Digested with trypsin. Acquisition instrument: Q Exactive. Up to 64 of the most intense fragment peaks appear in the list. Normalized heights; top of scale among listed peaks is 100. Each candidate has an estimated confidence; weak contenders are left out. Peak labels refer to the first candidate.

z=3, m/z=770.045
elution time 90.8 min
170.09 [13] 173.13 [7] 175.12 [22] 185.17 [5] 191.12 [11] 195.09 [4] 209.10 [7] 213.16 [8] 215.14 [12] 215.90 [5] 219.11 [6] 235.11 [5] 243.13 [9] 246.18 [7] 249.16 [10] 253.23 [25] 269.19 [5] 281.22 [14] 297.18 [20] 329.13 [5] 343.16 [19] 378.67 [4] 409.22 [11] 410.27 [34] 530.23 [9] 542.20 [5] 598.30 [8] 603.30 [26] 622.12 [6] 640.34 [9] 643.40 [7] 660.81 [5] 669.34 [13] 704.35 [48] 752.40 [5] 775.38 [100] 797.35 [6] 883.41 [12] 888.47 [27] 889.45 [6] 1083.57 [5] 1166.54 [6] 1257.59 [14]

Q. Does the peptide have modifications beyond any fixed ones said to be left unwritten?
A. No, none to report.

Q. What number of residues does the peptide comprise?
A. It has 21 residues.

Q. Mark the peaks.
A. y1 (175.12) | y3 (409.22) | y5 (603.30) | y6 (704.35) | y7 (775.38) | y8 (888.47) | y10 (1166.54) | b2 (219.11) | b5 (598.30) | b6 (669.34) | b12 (1257.59) | b8-H2O (883.41) | a2 (191.12) | int GH (195.09) | int HA (209.10) | int TL (215.14) | int YA (235.11) | int LE (243.13)

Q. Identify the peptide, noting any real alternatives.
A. AFLEHAMTLGADYLATGHYAR
Posterior probability: 99%

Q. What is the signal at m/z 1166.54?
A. The peak at m/z 1166.54 is assigned to y10, which represents the last 10 residues (DYLATGHYAR), charge 1+.